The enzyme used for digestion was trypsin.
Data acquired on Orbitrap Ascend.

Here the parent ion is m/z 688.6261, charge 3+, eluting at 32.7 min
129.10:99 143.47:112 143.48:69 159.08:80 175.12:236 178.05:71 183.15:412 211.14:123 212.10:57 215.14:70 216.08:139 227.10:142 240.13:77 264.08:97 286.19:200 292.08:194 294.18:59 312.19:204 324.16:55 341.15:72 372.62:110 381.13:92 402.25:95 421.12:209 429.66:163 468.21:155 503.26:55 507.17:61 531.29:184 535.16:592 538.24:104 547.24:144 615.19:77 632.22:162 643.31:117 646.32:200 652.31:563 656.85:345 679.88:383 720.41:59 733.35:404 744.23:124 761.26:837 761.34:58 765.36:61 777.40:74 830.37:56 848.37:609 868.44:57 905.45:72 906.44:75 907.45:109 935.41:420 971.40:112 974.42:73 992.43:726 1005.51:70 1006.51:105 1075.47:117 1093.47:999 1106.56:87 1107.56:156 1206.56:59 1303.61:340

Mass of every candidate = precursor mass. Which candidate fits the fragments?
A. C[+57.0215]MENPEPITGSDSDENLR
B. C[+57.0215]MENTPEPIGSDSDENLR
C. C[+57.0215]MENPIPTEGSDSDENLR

Best fit: A
Matches among the b and y ions: 21 for A, 13 for B and 14 for C.

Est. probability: 0.99
What each peak is:
159.08	int TG
175.12	y1
183.15	int PI-CO
211.14	int PI
212.10	int NP
215.14	int IT
227.10	int PE
264.08	a2
292.08	b2
294.18	int PIT-H2O
312.19	int PIT
324.16	int PEP
341.15	int ENP
402.25	y3
421.12	b3
468.21	y8^2+
507.17	a4
531.29	y4
535.16	b4
538.24	y10-H2O^2+
547.24	y10^2+
615.19	b5-NH3
632.22	b5
643.31	y12-H2O^2+
646.32	y5
652.31	y12^2+
733.35	y6
744.23	b6-NH3
761.26	b6
765.36	y14^2+
830.37	y7-H2O
848.37	y7
935.41	y8
971.40	b8
974.42	y9-H2O
992.43	y9
1075.47	y10-H2O
1093.47	y10
1206.56	y11
1303.61	y12